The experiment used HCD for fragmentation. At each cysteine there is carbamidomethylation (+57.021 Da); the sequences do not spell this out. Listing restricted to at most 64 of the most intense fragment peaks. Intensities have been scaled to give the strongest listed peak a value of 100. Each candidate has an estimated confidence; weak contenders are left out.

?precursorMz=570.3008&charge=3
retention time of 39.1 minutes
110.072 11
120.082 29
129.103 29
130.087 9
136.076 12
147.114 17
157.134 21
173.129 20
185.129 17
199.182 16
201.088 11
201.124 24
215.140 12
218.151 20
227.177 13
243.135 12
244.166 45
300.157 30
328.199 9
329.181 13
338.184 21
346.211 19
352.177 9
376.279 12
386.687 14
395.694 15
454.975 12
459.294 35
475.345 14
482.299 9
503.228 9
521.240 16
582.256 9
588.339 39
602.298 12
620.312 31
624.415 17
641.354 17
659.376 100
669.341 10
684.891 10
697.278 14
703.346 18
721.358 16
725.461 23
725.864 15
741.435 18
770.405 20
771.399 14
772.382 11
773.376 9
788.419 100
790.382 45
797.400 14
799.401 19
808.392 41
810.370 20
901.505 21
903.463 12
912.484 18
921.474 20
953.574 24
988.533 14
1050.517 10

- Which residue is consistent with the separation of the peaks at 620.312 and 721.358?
  The residue matching the gap of 101.046 is threonine (T), residue mass 101.048.

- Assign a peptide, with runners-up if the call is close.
  * KSSMSVTSLEAELQAK: firm, 99%

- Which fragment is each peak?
  - y1, 147.114
- y2, 218.151
- y3, 346.211
- y4, 459.294
- y5, 588.339
- y6, 659.376
- y7, 788.419
- y8, 901.505
- y9, 988.533
- b5, 521.240
- b6, 620.312
- b7, 721.358
- b8, 808.392
- b9, 921.474
- b10, 1050.517
- y1-H2O, 129.103
- y1-NH3, 130.087
- y2-NH3, 201.124
- y3-H2O, 328.199
- y3-NH3, 329.181
- y7-H2O, 770.405
- y7-NH3, 771.399
- b5-H2O, 503.228
- b6-H2O, 602.298
- b7-H2O, 703.346
- b7-H2O 2+, 352.177
- b8-H2O, 790.382
- b8-H2O 2+, 395.694
- b9-H2O, 903.463
- b15-NH3 2+, 773.376
- internal-EA, 201.088
- internal-LE-CO, 215.140
- internal-LE, 243.135

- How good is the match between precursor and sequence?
  A theoretical m/z of 570.2977 puts the error at +5.4 ppm.

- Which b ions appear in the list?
  b5, b6, b7, b8, b9 and b10.

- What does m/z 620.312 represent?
  The peak at m/z 620.312 comes from b6, that is, the first 6 residues (KSSMSV), charge 1+.